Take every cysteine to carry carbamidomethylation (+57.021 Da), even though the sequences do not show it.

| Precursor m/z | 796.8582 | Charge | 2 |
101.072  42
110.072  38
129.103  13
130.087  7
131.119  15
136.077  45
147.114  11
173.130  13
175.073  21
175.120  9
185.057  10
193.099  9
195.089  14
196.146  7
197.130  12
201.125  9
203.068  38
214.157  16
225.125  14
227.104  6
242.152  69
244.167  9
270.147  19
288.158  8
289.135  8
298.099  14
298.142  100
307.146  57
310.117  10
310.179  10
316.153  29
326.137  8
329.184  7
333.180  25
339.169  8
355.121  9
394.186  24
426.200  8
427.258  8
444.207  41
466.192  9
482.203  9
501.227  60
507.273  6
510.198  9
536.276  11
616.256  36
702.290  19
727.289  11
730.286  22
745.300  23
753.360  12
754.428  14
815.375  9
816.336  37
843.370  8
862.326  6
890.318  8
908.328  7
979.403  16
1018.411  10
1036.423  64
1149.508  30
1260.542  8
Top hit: DSLQLGYAEDGHCK (almost certain, 99%)
Mods: only the fixed ones; Cleavages seen: 12 of 13; Species: Homo sapiens
Assignments: 147.114 = y1, 307.146 = y2, 501.227 = y4, 616.256 = y5, 745.300 = y6, 816.336 = y7, 979.403 = y8, 1036.423 = y9, 203.068 = b2, 316.153 = b3, 444.207 = b4, 1149.508 = b11, 129.103 = y1-18, 130.087 = y1-17, 289.135 = y2-18, 727.289 = y6-18, 1018.411 = y9-18, 510.198 = y9-17^2, 1260.542 = y11-17, 185.057 = b2-18, 298.142 = b3-18, 426.200 = b4-18, 175.073 = a2, 288.158 = a3, 173.130 = SL-28 internal, 195.089 = GH internal, 201.125 = SL internal, 214.157 = LQ-28 internal, 242.152 = LQ internal, 298.099 = HC internal, 310.117 = DGH internal, 329.184 = SLQ internal, 355.121 = GHC internal, 101.072 = imm Q, 110.072 = imm H, 136.077 = imm Y

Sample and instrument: The sample derives from Homo sapiens. Recorded for this sample: clinical group: histologically normal; time: adult; material: monocytes; extract: basic reversed-phase peptide fractionation; method: basic reversed-phase fractionation, LTQ Orbitrap Velos; fraction: 24. Peptide fragmentation: HCD.